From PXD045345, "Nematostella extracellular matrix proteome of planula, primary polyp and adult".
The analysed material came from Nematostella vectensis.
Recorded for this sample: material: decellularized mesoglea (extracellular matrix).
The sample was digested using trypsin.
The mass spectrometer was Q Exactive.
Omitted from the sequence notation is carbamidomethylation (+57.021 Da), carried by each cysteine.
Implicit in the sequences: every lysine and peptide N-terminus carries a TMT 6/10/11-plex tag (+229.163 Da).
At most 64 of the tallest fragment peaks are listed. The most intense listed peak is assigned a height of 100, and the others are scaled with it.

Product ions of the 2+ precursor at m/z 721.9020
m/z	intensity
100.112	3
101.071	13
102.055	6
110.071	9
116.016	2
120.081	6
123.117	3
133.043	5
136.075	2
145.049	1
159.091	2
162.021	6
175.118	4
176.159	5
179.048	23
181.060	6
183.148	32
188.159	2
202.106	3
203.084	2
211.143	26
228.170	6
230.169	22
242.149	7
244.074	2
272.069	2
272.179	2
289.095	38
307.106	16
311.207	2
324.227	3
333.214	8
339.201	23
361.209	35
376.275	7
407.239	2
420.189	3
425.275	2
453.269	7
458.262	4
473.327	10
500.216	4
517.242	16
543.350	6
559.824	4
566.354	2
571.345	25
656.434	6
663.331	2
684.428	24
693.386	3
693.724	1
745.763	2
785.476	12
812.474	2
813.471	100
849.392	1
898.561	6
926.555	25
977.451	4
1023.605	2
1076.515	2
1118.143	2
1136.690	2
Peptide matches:
#1 MPIIEIPLQC (confident, 99%)
Elemental formula: C62[13C]4H112N13[15N]O17S2 | Calculated monoisotopic mass: 1441.7876 Da | Precursor error: +1.3 ppm | Backbone bonds with an ion: 9 of 9 | Source protein: ZP domain-containing protein (NEMVEDRAFT_v1g211658, A7SFX2) | Protein positions: 76-85 | Species: Nematostella vectensis | Cleavage: one end was not made by the enzyme
Assignments: 101.07 (Imm-Q), 102.06 (Imm-E), 133.04 (Imm-C(cam)), 179.05 (y1), 183.15 (internal-PI-CO), 211.14 (internal-PI), 230.17 (tag ion), 242.15 (internal-LQ), 289.10 (y2-H2O), 307.11 (y2), 324.23 (internal-PII), 333.21 (a1), 339.20 (internal-PLQ), 361.21 (b1), 420.19 (y3), 453.27 (internal-PIIE), 458.26 (b2), 500.22 (y4-NH3), 517.24 (y4), 543.35 (a3), 566.35 (internal-PIIEI), 571.35 (b3), 656.43 (a4), 684.43 (b4), 785.48 (a5), 813.47 (b5), 898.56 (a6), 926.56 (b6), 1023.61 (b7), 1136.69 (b8)